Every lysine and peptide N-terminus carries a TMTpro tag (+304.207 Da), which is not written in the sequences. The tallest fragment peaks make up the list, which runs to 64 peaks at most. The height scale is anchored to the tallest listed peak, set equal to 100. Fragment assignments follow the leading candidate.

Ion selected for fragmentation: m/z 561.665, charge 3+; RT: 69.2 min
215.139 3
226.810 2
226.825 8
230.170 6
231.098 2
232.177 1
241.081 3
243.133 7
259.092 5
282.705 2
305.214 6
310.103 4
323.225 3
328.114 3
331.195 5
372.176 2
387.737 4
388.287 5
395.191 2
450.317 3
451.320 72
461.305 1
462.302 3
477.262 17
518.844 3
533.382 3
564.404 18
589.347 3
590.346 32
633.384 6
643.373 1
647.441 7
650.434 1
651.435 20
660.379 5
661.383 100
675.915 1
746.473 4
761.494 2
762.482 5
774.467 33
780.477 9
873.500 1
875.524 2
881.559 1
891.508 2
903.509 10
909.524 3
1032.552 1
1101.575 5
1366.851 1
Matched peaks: internal LE-CO at 215.14, internal EE-CO at 231.10, internal EE-H2O at 241.08, internal LE at 243.13, internal EE at 259.09, y2++ at 282.71, tag ion at 305.21, internal LEE at 372.18, y1 at 451.32, b2 at 477.26, y2 at 564.40, b3 at 590.35, a4 at 633.38, b4-H2O at 643.37, y3 at 651.44, b4 at 661.38, a5 at 746.47, b5 at 774.47, y4 at 780.48, y5-H2O at 891.51, b6 at 903.51, y5 at 909.52, b7 at 1032.55, b8-H2O at 1101.58
Possible sequences:
- GDLALEESLK [0.99]
Elemental formula: C62[13C]14H129N13[15N]4O24; Explained intensity: 81%; Cleavages seen: 8 of 9; Source protein: Exodeoxyribonuclease 7 small subunit (xseB, Q6MR96); Residues: 20-29; Residues the ladder does not order: G1-D2

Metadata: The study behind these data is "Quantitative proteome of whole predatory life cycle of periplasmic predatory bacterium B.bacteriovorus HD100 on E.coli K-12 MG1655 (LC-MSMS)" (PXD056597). The sample was taken from Bdellovibrio bacteriovorus HD100. Recorded for this sample: strain: HD100 and K-12 MG1655; material: cell pellet; genotype: wild type; medium: Ca/HEPES buffer. The peptides result from digestion with trypsin. The mass spectrometer was Orbitrap Fusion Lumos.